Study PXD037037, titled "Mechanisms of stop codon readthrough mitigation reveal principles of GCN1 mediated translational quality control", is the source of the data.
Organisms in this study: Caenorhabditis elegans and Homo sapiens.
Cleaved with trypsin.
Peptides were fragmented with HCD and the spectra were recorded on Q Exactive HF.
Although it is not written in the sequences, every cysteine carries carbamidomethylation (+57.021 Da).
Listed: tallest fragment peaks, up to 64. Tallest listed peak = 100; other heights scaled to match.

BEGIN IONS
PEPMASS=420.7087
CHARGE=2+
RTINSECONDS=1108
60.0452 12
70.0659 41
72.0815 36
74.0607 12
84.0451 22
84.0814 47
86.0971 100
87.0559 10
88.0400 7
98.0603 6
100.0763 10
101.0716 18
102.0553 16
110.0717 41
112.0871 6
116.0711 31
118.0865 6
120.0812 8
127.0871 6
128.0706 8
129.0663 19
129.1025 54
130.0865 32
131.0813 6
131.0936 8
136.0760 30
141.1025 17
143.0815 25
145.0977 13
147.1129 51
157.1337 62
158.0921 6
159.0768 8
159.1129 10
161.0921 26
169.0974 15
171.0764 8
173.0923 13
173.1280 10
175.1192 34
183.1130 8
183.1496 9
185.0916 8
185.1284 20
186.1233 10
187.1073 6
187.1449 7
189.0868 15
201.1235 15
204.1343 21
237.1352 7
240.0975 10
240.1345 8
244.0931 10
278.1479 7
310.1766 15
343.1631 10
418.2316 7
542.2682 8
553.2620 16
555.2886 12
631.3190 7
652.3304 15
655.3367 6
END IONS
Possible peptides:
- STVDQYK (0.98)
Modified residues: none
Calculated monoisotopic mass: 839.4025 Da
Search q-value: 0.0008
Protein's organism: Caenorhabditis elegans
Assigned peaks: 60.0452 a1, 72.0815 V immonium, 74.0607 T immonium, 84.0451 Q-NH3 immonium, 84.0814 K-NH3 immonium, 88.0400 D immonium, 101.0716 Q immonium, 129.1025 y1-H2O, 130.0865 y1-NH3, 136.0760 Y immonium, 147.1129 y1, 161.0921 a2, 171.0764 b2-H2O, 189.0868 b2, 310.1766 y2, 343.1631 internal-VDQ, 553.2620 y4, 652.3304 y5